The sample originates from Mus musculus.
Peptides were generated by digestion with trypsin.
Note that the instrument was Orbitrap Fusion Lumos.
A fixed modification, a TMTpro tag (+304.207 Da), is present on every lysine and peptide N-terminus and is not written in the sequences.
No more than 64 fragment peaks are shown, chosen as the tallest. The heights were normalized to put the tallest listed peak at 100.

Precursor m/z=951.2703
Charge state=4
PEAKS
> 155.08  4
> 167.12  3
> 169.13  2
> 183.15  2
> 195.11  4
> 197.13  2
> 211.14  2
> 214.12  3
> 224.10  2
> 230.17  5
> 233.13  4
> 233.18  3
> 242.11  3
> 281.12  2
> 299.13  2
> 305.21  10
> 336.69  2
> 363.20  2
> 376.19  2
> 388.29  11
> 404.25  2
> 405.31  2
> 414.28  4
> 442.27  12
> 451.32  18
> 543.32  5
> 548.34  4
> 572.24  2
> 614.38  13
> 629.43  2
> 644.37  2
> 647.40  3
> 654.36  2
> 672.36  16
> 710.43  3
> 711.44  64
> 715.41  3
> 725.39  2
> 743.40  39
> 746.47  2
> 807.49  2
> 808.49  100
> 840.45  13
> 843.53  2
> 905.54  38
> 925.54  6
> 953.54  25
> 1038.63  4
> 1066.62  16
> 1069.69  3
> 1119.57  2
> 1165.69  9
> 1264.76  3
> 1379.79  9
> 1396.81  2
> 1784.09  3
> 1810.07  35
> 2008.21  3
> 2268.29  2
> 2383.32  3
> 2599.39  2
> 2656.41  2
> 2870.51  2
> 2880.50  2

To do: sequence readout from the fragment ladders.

The uncharged mass of the precursor at m/z 951.2703 (4+) is 3801.052 Da.

Here is the y series, read from the C-terminus and starting from water plus a proton (19.018):
y1 451.32: +432.30 = K(+304.21)
y2 614.38: +163.06 = Y
y3 711.44: +97.06 = P
y4 808.49: +97.05 = P
y5 905.54: +97.05 = P
Whole peptide (MH+) minus the last y ion: 2896.52 = a gap that this step does not resolve

b series, N-terminal residue first, counted from a proton (1.007):
b1 442.27: +441.26 = H with the terminal +304.21
b2 543.32: +101.05 = T
b3 672.36: +129.04 = E
b4 743.40: +71.04 = A
b5 840.45: +97.05 = P
b6 953.54: +113.09 = L/I
b7 1066.62: +113.08 = L/I
b8 1165.69: +99.07 = V
b9 1264.76: +99.07 = V
b10 1379.79: +115.03 = D
b 2008.21: +628.42 = a gap that this step does not resolve
b 2268.29: +260.08 = a gap that could be E + M
b 2383.32: +115.03 = D
b 2599.39: +216.07 = a gap that could be D + T, or E + S
b 2656.41: +57.02 = G

b 2656.41 plus y 905.54 differs from the neutral mass plus two protons by 241.12 = a gap that this step does not resolve

Combined: HTEAPLLVVD<628.42><260.08>D<216.07>G<241.12>PPPYK. These steps give only the mass of each gap. Leu and Ile weigh the same, so both are written L.

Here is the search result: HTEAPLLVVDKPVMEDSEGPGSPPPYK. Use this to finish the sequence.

628.42 = K[+304.2071]PV (calculated 628.423)
260.08 = ME (calculated 260.083)
216.07 = SE (calculated 216.075)
241.12 = PGS (calculated 241.106)
Whole peptide: calculated 3801.048 Da, measured 3801.052.

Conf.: firm, 99%
Fragment ions: {"451.32": "y1", "614.38": "y2", "711.44": "y3", "808.49": "y4", "905.54": "y5", "442.27": "b1", "543.32": "b2", "672.36": "b3", "336.69": "b3²⁺", "743.40": "b4", "840.45": "b5", "953.54": "b6", "1066.62": "b7", "1165.69": "b8", "1264.76": "b9", "1379.79": "b10", "2008.21": "b13", "2268.29": "b15", "2383.32": "b16", "2599.39": "b18", "2656.41": "b19", "725.39": "b4-H2O", "363.20": "b4-H2O²⁺", "2880.50": "b22-NH3", "414.28": "a1", "644.37": "a3", "715.41": "a4", "925.54": "a6", "1038.63": "a7", "155.08": "int GP", "167.12": "int PP-CO", "169.13": "int PV-CO", "183.15": "int PL-CO", "195.11": "int PP", "197.13": "int PV", "211.14": "int PL", "224.10": "int PGS-H2O", "242.11": "int PGS", "299.13": "int GPGS", "548.34": "int DK", "572.24": "int PVMED", "629.43": "int KPV", "647.40": "int VDK", "746.47": "int VVDK", "305.21": "tag ion"}